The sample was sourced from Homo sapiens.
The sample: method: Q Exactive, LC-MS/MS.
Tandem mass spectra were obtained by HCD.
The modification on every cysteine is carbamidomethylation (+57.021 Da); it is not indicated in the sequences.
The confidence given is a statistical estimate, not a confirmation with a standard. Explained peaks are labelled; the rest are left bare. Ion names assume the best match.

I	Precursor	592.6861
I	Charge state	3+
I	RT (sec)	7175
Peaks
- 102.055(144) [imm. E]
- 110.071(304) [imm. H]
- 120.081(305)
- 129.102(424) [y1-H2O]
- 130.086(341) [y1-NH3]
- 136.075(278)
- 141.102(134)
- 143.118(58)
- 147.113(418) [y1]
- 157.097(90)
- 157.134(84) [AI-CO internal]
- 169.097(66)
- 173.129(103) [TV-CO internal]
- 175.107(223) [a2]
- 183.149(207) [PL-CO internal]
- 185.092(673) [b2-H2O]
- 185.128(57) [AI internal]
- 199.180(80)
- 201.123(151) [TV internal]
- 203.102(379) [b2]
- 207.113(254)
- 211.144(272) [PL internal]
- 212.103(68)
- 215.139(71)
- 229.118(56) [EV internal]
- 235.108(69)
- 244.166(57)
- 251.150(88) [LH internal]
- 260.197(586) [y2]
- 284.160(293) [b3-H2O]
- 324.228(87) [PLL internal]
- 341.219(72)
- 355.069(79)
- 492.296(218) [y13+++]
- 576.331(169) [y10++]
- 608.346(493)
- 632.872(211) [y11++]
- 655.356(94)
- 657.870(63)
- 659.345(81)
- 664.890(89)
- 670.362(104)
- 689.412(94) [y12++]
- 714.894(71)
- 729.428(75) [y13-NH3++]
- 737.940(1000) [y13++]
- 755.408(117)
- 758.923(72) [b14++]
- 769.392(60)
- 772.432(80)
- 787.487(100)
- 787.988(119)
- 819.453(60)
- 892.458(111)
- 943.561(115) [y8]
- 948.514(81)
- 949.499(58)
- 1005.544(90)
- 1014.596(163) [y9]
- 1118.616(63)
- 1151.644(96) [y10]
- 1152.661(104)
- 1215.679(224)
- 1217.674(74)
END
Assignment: TTVPLLHAAIREVDIK
Chance of being right: 0.99
PTMs: none; Molecular formula: C80H138N22O23; Theoretical neutral mass: 1775.0305 Da; Precursor mass error: +3.3 ppm; Protein's organism: Homo sapiens; Neutral mass: 1775.036 Da; Order not fixed by the main ion series: A9-D14